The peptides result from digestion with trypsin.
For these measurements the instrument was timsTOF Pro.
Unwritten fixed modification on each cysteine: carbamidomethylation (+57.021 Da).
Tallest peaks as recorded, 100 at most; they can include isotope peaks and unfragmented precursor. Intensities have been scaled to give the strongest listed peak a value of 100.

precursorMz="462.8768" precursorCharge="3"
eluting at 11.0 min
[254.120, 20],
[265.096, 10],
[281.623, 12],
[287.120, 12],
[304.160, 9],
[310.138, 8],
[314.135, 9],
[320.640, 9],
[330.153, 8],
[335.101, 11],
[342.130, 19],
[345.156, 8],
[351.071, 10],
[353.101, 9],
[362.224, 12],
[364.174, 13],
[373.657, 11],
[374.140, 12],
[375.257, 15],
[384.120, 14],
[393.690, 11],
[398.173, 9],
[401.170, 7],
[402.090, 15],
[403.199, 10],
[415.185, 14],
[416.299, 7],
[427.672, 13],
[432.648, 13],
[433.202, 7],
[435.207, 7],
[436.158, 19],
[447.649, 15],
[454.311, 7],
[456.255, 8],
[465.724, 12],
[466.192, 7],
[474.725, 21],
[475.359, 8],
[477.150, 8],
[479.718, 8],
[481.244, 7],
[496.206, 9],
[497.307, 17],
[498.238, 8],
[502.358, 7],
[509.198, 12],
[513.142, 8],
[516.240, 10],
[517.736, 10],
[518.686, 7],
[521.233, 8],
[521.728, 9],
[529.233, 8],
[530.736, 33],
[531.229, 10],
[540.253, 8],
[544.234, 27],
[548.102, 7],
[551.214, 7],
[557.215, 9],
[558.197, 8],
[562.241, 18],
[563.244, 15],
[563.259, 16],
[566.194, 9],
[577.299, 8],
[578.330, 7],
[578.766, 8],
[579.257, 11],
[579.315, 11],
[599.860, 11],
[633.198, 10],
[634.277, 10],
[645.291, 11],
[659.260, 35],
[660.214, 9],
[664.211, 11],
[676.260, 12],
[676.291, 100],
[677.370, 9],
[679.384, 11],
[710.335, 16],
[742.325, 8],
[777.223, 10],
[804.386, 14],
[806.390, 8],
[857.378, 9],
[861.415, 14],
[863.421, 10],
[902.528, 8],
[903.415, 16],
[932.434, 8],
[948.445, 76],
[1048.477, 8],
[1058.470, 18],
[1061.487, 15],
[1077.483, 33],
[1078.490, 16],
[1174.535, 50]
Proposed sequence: PDPESGKNEEER
Match probability: 99%
Next best: none found
Modifications: none; Formula: C55H87N17O25; Error: +1.9 ppm; Matched intensity: 42%; Organism: Plasmodium berghei; Observed mass: 1385.609 Da; Termini: one end was not made by the enzyme; Order not shown by the fragments: E11-R12
What each peak is:
m/z 281.623: y4 2+
m/z 304.160: y2
m/z 310.138: b3
m/z 314.135: PES internal
m/z 342.130: DPE internal
m/z 393.690: y6-H2O 2+
m/z 415.185: y3-H2O
m/z 433.202: y3
m/z 465.724: y8-H2O 2+
m/z 474.725: y8 2+
m/z 530.736: y9-NH3 2+
m/z 544.234: y4-H2O
m/z 562.241: y4
m/z 578.766: y10-H2O 2+
m/z 579.257: y10-NH3 2+
m/z 645.291: y11 2+
m/z 659.260: y5-NH3
m/z 676.291: y5
m/z 804.386: y6
m/z 861.415: y7
m/z 948.445: y8
m/z 1077.483: y9
m/z 1078.490: y9 13C
m/z 1174.535: y10